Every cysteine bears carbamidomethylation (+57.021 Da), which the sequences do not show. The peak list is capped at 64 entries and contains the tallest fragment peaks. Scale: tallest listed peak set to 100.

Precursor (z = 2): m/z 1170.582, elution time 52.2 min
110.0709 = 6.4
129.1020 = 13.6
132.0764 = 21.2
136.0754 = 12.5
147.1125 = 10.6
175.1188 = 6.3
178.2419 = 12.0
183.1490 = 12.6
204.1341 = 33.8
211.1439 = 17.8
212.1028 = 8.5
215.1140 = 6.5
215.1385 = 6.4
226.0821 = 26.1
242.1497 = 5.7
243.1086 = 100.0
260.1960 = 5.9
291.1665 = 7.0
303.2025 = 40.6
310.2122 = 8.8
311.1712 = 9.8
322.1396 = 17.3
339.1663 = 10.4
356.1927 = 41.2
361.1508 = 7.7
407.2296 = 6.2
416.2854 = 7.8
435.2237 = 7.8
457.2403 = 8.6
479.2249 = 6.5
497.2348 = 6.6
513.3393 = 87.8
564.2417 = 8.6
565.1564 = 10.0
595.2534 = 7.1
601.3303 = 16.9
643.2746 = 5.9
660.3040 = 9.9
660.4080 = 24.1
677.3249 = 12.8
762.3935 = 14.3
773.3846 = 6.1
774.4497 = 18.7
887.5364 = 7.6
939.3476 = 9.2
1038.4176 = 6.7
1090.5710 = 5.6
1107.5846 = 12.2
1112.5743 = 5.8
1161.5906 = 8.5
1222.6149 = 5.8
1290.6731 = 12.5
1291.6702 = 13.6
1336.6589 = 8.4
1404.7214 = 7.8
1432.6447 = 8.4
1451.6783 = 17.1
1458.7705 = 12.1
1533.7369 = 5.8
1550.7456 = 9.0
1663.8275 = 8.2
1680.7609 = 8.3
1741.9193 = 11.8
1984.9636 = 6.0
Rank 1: NQITGYLVDNDGM[Dioxidation]INFPIVGK
Est. probability: 90%
Not ruled out: n/a
Calculated mass: 2339.1467 Da
Share of listed intensity explained: 71%
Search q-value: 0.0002
Observed mass: 2339.149 Da
Residues the ladder does not order: N1-Q2, G5-Y6, G12-M13
Annotation: {"129.1020": "y1-H2O", "136.0754": "imm Y", "147.1125": "y1", "183.1490": "internal-PI-CO", "204.1341": "y2", "211.1439": "internal-PI", "215.1140": "a2", "215.1385": "internal-IT", "226.0821": "b2-NH3", "242.1497": "internal-QI", "243.1086": "b2", "303.2025": "y3", "310.2122": "internal-PIV", "322.1396": "internal-TGY", "339.1663": "b3-NH3", "356.1927": "b3", "416.2854": "y4", "435.2237": "internal-ITGY", "457.2403": "b4", "497.2348": "b5-NH3", "513.3393": "y5", "660.3040": "b6-NH3", "660.4080": "y6", "677.3249": "b6", "773.3846": "b7-NH3", "774.4497": "y7", "887.5364": "y8", "1107.5846": "y10", "1222.6149": "y11", "1336.6589": "y12", "1451.6783": "y13", "1533.7369": "y14-NH3", "1550.7456": "y14", "1663.8275": "y15", "1680.7609": "b15", "1984.9636": "y18"}

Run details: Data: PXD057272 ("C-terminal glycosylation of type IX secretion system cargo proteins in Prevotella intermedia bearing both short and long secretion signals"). The biological source of the sample is Prevotella intermedia ATCC 25611 = DSM 20706. Conditions of this sample: strain: ATCC 25611; medium: brain-heart infusion and tryptic soy broth with hemin, vitamin K and cysteine; time: 24 h growth. The protease here was trypsin. Mass spectrometer: Orbitrap Fusion Lumos.